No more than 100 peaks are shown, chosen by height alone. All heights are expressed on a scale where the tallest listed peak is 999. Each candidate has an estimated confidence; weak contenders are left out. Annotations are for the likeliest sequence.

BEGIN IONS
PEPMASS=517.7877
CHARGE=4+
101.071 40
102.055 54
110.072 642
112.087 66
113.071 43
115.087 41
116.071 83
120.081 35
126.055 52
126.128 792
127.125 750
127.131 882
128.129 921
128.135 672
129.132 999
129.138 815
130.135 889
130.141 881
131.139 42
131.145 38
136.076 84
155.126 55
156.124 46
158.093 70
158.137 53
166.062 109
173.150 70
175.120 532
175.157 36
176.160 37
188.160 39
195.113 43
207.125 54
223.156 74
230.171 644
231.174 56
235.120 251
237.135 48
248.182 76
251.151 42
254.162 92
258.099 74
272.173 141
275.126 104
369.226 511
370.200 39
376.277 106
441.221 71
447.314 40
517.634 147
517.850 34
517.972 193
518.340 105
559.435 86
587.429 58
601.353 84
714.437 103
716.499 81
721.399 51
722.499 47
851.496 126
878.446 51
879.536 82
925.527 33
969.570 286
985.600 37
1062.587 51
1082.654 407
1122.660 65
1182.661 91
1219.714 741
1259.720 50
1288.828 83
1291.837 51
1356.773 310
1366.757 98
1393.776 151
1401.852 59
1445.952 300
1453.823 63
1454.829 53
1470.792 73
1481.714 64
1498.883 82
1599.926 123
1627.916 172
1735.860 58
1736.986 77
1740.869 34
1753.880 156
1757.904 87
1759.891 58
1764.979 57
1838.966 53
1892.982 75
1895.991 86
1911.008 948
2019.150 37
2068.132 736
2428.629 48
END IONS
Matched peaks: 102.055 (imm(E)), 110.072 (imm(H)), 112.087 (imm(R-17)), 126.128 (reporter ion), 127.125 (reporter ion), 127.131 (reporter ion), 128.129 (reporter ion), 128.135 (reporter ion), 129.132 (reporter ion), 129.138 (reporter ion), 130.135 (reporter ion), 130.141 (reporter ion), 131.139 (reporter ion), 131.145 (reporter ion), 136.076 (imm(Y)), 158.093 (y1-17), 175.120 (y1), 230.171 (whole tag), 231.174 (whole tag+i), 441.221 (y3), 559.435 (a1), 587.429 (b1), 722.499 (a2), 879.536 (b3), 1481.714 (y9), 1498.883 (b6), 1599.926 (a7), 1627.916 (b7), 1736.986 (a8), 1764.979 (b8), 2068.132 (precursor)
Peptide: (tmt)-K(tmt)YEMMK(tmt)EHER 99%
PTMs: a TMT 6/10/11-plex tag on the N-terminus, a TMT 6/10/11-plex tag on K1 and a TMT 6/10/11-plex tag on K6; Chemical formula: C82[13C]12H153N20[15N]3O24S2; Calculated monoisotopic mass: 2067.1214 Da; Error: +0.1 ppm; Matched intensity: 59%; Backbone bonds with an ion: 6 of 9; Protein match: Nucleobindin-2 (NUCB2, P80303); Taxon: Homo sapiens

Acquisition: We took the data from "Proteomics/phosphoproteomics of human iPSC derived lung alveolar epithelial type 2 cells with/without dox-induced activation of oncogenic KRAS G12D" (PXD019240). In terms of species, the sample is from Homo sapiens. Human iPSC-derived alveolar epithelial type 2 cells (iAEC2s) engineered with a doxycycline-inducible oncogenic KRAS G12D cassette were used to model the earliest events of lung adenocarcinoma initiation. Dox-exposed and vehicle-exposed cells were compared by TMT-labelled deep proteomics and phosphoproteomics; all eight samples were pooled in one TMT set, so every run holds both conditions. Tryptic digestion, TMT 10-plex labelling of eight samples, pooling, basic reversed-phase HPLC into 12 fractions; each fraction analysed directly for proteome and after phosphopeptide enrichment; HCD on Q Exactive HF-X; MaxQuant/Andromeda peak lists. Conditions of this sample: strain: iPSC line with NKX2-1 GFP and SFTPC tdTomato reporters; material: iPSC-derived alveolar epithelial type 2 cells; genotype: doxycycline-inducible KRAS G12D in AAVS1; extract: whole proteome; tmt mix: doxycycline vs vehicle. Digest: trypsin. Run on Q Exactive HF-X. Fragments with a clear isotope pattern were recalculated as singly charged ions.